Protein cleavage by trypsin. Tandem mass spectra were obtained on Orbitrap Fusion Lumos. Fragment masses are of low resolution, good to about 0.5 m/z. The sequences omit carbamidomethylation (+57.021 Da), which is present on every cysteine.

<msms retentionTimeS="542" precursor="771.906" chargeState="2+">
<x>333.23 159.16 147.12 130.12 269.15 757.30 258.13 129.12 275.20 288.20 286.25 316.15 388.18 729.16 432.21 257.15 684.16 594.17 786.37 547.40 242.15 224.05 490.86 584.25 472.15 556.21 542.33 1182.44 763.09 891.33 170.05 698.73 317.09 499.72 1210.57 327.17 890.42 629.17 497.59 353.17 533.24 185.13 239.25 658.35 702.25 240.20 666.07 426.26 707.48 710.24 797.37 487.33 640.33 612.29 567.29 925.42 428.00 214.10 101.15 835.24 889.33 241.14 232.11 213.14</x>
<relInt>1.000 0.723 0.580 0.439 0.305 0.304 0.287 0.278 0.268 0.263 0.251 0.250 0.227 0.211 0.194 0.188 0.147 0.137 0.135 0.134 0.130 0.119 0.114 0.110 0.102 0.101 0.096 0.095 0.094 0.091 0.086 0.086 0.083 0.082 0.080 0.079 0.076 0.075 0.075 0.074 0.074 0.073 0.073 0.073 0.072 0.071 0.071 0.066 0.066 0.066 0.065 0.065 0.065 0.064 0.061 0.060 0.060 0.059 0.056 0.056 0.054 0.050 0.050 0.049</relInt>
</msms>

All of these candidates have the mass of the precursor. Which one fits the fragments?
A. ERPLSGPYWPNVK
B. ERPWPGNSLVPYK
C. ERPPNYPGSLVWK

Choice C, ERPPNYPGSLVWK. A count of matched b and y ions gives 6 for A, 7 for B and 14 for C.

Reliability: 99%
Ion assignments: y1-H2O 129.12, y1-NH3 130.12, y1 147.12, Imm-W 159.16, a2 258.13, b2-NH3 269.15, b2 286.25, y2-NH3 316.15, y2 333.23, y3 432.21, b9²⁺ 499.72, b10²⁺ 556.21, b5 594.17, y12²⁺ 707.48, b6 757.30, p-H2O²⁺ 763.09, y7 786.37, b11 1210.57